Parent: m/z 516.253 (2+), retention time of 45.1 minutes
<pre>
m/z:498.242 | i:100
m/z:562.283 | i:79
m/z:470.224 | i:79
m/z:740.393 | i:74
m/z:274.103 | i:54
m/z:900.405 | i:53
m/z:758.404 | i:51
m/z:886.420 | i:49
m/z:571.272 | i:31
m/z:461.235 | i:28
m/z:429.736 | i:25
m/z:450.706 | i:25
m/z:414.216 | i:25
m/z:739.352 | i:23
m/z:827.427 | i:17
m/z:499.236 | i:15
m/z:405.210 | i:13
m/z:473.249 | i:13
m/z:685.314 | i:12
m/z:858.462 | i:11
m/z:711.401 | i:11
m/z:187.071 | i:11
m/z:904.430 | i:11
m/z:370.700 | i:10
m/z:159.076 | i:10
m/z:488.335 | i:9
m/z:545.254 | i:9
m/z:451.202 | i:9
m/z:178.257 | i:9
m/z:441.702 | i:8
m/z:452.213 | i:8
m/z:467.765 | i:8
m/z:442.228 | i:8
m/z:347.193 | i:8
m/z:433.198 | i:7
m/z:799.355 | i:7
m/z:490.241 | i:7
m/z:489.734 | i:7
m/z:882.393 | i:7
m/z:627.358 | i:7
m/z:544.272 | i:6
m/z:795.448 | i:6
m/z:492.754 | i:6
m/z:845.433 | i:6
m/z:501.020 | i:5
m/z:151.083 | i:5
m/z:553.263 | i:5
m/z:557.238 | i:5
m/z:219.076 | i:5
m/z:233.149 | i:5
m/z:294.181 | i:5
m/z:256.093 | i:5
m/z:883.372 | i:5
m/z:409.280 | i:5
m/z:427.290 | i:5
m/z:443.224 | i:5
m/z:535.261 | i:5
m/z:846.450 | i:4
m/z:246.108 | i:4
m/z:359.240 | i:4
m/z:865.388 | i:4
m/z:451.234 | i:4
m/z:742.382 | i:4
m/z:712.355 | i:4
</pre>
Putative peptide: DASPVTNNTI, very high
Modifications: none
Chemical formula: C42H70N12O18
Calculated monoisotopic mass: 1030.4931 Da
Intensity explained: 55%
Order taken from the database: D1-A2, P4-V5
Assigned peaks: a2 = 159.076, b2 = 187.071, y2 = 233.149, a3 = 246.108, b3-18 = 256.093, b3 = 274.103, y3 = 347.193, a5 = 442.228, y4-18 = 443.224, b5-18 = 452.213, y4 = 461.235, b5 = 470.224, y5-18 = 544.272, y5-17 = 545.254, b6-18 = 553.263, y5 = 562.283, b6 = 571.272, b7 = 685.314, y7-18 = 740.393, y7 = 758.404, b8 = 799.355, y8-18 = 827.427, y8 = 845.433, b9-18 = 882.393, b9-17 = 883.372, b9 = 900.405
Probably mixed in: SSFGRGFFK [z=2] - y2 = 294.181, b5 = 535.261, b7 = 739.352, y7 = 858.462, b8 = 886.420

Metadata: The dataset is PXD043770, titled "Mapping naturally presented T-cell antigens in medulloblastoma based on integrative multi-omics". Derived from Homo sapiens. The sample: material: brain tumor tissue; clinical group: medulloblastoma; extract: HLA class I immunoprecipitation (W6/32). A protease was not used on the sample before the peptides were measured. The measurements used Orbitrap Fusion Lumos as the mass spectrometer and CID for fragmentation.